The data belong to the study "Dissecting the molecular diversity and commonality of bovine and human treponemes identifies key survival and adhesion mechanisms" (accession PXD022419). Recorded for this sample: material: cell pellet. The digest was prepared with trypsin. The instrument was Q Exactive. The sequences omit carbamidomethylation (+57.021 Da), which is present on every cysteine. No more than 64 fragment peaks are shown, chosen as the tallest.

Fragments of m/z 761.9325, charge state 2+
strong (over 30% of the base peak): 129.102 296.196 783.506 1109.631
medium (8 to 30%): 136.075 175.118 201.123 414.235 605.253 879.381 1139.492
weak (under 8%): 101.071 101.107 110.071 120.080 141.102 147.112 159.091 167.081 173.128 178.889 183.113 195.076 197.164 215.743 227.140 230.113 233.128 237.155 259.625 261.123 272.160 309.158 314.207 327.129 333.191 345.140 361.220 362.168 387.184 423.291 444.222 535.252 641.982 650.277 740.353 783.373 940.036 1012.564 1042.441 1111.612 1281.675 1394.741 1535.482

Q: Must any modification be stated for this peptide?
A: No, there is none to report.

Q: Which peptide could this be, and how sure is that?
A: KLGDPNDPLLVSVR
Confidence: secure, 99%

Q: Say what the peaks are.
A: 175.118: y1, 361.220: y3, 783.506: y7, 1012.564: y9, 1109.631: y10, 1281.675: y12, 1394.741: y13, 414.235: b4, 740.353: b7, 362.168: b7-NH3^2, 101.107: a1, 327.129: internal DPN

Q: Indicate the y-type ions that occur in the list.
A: y1, y3, y7, y9, y10, y12 and y13.